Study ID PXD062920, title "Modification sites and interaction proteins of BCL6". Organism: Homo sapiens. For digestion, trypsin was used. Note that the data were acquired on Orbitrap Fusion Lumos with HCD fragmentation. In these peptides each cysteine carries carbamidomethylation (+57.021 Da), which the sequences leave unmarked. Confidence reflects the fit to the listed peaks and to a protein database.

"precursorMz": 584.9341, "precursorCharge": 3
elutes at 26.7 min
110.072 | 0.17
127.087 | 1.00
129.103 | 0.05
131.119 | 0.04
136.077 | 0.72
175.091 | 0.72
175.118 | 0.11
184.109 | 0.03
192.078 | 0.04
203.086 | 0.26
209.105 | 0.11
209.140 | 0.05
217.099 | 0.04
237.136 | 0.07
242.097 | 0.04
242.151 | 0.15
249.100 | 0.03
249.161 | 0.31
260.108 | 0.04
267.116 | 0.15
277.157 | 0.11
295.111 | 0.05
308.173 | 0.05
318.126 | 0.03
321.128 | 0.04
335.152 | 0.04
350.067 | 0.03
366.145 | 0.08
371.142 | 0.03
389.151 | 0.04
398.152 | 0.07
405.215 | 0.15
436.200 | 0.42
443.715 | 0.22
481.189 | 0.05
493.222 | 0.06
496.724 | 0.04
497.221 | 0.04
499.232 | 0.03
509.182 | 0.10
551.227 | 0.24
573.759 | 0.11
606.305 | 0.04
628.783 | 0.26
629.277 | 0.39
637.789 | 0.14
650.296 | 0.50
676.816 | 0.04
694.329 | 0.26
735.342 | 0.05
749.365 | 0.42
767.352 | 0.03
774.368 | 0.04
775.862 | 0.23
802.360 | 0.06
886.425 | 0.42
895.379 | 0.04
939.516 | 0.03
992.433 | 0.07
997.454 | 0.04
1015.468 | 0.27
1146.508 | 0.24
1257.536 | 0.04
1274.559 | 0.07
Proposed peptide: AMYLQMEHVVDTCR
Estimated probability: 99%
Could also be: none
PTMs: only the fixed ones
Formula: C73H117N21O23S3
Bonds covered: 12 of 13
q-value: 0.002
Protein match: B-cell lymphoma 6 protein (BCL6, P41182)
Species: Homo sapiens
Precursor neutral mass: 1751.780 Da
Cleavage: one end was not made by the enzyme
Matched peaks:
- 175.118: y1
- 335.152: y2
- 436.200: y3
- 551.227: y4
- 650.296: y5
- 749.365: y6
- 886.425: y7
- 443.715: y7^2+
- 1015.468: y8
- 1146.508: y9
- 573.759: y9^2+
- 1274.559: y10
- 637.789: y10^2+
- 694.329: y11^2+
- 775.862: y12^2+
- 203.086: b2
- 318.126: y2-NH3
- 997.454: y8-H2O
- 499.232: y8-H2O^2+
- 1257.536: y10-NH3
- 628.783: y10-H2O^2+
- 629.277: y10-NH3^2+
- 767.352: y12-NH3^2+
- 175.091: a2
- 209.140: int. HV-CO
- 237.136: int. HV
- 242.151: int. LQ
- 249.161: int. YL-CO
- 260.108: int. QM
- 267.116: int. MY-CO
- 277.157: int. YL
- 295.111: int. MY
- 371.142: int. QME-H2O
- 389.151: int. QME
- 398.152: int. MEH
- 405.215: int. YLQ
- 497.221: int. MEHV
- 110.072: Imm-H
- 136.077: Imm-Y